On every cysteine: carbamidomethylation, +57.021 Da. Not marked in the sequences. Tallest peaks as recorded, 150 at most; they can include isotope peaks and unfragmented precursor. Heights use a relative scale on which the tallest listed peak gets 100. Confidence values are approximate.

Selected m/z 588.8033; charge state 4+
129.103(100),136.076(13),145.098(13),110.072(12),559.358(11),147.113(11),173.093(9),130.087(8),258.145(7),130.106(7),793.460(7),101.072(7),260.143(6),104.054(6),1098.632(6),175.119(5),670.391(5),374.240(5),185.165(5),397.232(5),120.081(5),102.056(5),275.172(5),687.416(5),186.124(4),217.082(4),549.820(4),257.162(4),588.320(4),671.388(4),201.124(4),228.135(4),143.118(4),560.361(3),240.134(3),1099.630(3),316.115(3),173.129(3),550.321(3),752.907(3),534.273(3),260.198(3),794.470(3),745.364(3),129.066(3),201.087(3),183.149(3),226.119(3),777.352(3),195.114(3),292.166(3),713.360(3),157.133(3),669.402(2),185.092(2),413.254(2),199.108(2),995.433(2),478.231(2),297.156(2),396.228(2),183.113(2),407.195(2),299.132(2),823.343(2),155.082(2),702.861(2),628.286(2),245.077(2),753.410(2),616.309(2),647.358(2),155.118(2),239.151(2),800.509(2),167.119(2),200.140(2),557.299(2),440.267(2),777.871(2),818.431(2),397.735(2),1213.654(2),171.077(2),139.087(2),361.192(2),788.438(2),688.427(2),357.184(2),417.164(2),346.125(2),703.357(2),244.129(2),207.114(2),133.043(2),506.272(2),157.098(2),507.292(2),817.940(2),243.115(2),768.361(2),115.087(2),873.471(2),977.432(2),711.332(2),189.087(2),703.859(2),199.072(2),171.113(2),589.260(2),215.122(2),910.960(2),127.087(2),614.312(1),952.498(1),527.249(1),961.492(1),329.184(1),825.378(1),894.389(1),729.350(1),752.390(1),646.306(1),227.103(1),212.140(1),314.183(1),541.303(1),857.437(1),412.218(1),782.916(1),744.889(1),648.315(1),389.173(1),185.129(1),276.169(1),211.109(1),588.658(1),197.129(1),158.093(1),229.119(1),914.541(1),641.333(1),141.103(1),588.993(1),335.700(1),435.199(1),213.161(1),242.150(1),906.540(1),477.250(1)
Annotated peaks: imm Q (101.072); imm E (102.056); imm M (104.054); y1-H2O (129.103); y1-NH3 (130.087); y1-H2O 13C (130.106); imm Y (136.076); y1 (147.113); b2-NH3 (243.115); y2-H2O (257.162); y2-NH3 (258.145); b2 (260.143); y2 (275.172); int QGK (314.183); int DEA (316.115); y6-NH3^2+ (335.700); int TDE (346.125); b3 (361.192); y3 (374.240); b7^2+ (389.173); int YKD (407.195); int PSNL (412.218); int QGKV (413.254); int ATDE (417.164); int AYKD (478.231); y10-NH3^2+ (541.303); y10^2+ (549.820); y10^2+ 13C (550.321); y5 (559.358); y5 13C (560.361); y6-NH3 (670.391); y6-NH3 13C (671.388); y6 (687.416); y13^2+ (752.907); y13^2+ 13C (753.410); b7 (777.352); y14^2+ (788.438); y7 (800.509); y8 (914.541); y10 (1098.632); y10 13C (1099.630); y11 (1213.654)
Candidate peptides:
  MKTATDEAYKDPSNLQGKVQK (99%)
Mods: none | Calculated monoisotopic mass: 2351.1791 Da | Precursor error: +2.1 ppm | Bond coverage: 13 of 20 | Protein match: Spectrin alpha chain, non-erythrocytic 1 (SPTAN1, Q13813) | Protein positions: 593-613 | Species: Homo sapiens | Residues the ladder does not order: M1-K2, A4-E7, Y9-K10, P12-S13, G17-K18

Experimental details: This sample is of Homo sapiens origin. Conditions of this sample: material: peripheral blood mononuclear cells; treatment: untreated control; extract: nuclear proteins; method: Q Exactive LC-MS/MS. Proteins were proteolysed with trypsin. The fragments were produced by HCD.